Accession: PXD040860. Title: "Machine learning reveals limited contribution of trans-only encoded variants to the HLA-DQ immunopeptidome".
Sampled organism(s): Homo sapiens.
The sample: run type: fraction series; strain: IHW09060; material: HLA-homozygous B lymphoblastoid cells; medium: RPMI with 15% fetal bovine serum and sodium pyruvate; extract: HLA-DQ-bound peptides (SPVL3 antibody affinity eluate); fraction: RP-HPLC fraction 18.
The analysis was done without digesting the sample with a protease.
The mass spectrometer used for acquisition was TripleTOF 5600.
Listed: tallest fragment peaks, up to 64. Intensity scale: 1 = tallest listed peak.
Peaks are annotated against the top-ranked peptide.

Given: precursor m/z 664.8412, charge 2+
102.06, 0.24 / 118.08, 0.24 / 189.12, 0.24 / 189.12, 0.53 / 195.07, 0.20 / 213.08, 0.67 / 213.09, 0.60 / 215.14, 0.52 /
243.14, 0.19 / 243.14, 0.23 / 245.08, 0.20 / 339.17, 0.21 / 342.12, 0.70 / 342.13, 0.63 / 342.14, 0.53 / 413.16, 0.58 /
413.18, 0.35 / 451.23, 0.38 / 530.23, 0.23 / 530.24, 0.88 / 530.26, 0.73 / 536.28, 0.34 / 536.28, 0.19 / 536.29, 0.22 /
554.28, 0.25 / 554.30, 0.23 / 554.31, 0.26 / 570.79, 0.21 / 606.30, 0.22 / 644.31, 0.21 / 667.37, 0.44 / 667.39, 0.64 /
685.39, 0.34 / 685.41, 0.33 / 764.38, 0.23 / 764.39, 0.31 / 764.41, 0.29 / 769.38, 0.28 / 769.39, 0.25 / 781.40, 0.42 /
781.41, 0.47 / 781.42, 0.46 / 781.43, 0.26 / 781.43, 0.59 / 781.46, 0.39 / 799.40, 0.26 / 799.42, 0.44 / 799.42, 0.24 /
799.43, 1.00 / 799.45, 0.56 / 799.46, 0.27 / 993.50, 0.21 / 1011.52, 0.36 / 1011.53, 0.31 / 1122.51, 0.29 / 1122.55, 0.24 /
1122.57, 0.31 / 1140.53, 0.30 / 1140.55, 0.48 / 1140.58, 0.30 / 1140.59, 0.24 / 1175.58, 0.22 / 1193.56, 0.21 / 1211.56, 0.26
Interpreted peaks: 118.08 y1 +V, 189.12 y2 +A, 530.24 y5 +PDE, 644.31 y6 +N, 243.14 b2 +EL, 685.39 b6, 799.43 b7 +N, 1011.52 b9 +PD, 1140.55 b10 +E, 570.79 b10²⁺, 1211.56 b11 +A, 606.30 b11²⁺, 339.17 b3-H2O, 554.30 b5-H2O, 667.37 b6-H2O, 781.42 b7-H2O, 993.50 b9-H2O, 1122.55 b10-H2O, 1193.56 b11-H2O, 102.06 a1, 215.14 a2, 342.13 internal-PDE, 413.16 internal-PDEA
Peptide: ELNKSINPDEAV (0.99)
Mods: none
Molecular formula: C56H93N15O22
Error: +4.4 ppm
Intensity explained: 38%
Bond coverage: 6 of 11
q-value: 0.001
Neutral mass: 1327.668 Da